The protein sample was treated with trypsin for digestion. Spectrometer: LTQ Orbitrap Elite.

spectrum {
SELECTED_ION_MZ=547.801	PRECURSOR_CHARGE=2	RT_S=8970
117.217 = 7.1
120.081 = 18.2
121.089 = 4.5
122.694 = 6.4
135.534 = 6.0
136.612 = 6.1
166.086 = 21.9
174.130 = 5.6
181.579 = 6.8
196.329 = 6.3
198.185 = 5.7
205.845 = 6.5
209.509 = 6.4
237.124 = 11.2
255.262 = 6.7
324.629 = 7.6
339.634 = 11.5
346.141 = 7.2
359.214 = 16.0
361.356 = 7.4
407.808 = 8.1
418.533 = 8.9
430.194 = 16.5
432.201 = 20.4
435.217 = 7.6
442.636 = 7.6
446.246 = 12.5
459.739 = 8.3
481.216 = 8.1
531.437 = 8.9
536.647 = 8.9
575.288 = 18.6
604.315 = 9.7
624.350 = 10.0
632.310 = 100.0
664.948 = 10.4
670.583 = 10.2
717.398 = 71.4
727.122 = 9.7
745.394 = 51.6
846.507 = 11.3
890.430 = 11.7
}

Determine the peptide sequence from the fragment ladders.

The precursor at m/z 547.801 with charge 2+ has a neutral mass of 1093.587 Da.

b series, reading in from the N-terminus, initial value a proton (1.007):
b1 359.214: +358.207 = E with the terminal +229.16
b2 446.246: +87.032 = S
b3 575.288: +129.042 = E
b4 632.310: +57.022 = G
b5 745.394: +113.084 = L/I
Final b -> MH+ less water: 331.19 = an unassigned stretch

These steps get as far as [TMT6plex]-ESEGL<331.19>, leaving the gaps open. L = Leu or Ile.

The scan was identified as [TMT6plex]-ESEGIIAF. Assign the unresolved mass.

IAF weighs 331.190, for the gap of 331.19.
Its calculated mass is 1093.586 Da, and the precursor gives 1093.587.

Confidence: firm
Interpreted peaks: {"y1": 166.086, "y2": 237.124, "b1": 359.214, "b2": 446.246, "b3": 575.288, "b4": 632.310, "b5": 745.394, "a4": 604.315, "a5": 717.398, "immonium F": 120.081}